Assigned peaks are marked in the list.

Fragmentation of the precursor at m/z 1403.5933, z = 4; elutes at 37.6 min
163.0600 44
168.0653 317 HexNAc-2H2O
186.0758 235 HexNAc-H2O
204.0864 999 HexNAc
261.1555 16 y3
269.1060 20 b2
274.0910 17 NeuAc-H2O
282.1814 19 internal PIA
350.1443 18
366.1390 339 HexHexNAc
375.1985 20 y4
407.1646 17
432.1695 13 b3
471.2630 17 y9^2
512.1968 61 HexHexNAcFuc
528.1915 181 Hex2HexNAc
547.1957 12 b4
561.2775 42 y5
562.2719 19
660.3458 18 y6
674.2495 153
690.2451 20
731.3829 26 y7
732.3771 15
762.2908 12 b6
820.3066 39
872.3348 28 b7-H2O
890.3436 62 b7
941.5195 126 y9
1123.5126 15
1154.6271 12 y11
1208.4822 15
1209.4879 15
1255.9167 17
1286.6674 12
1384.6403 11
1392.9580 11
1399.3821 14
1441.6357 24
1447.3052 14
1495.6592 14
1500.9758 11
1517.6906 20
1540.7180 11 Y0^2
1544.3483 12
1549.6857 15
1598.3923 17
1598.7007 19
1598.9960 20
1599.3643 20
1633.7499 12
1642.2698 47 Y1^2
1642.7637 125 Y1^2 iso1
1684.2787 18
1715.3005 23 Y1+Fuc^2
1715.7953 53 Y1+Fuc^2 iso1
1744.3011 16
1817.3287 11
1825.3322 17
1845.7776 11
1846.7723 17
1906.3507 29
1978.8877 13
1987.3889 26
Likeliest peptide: MHYDQSQPPYYNVTAMNVPIAVWNGGK, glycosylated (about 2530 Da of glycan, composition uncertain), taking the precursor as the M+1 isotope peak
ID confidence: 90%
Observed mass: 5610.344 Da

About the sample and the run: The protease here was trypsin. Peptides were fragmented with HCD.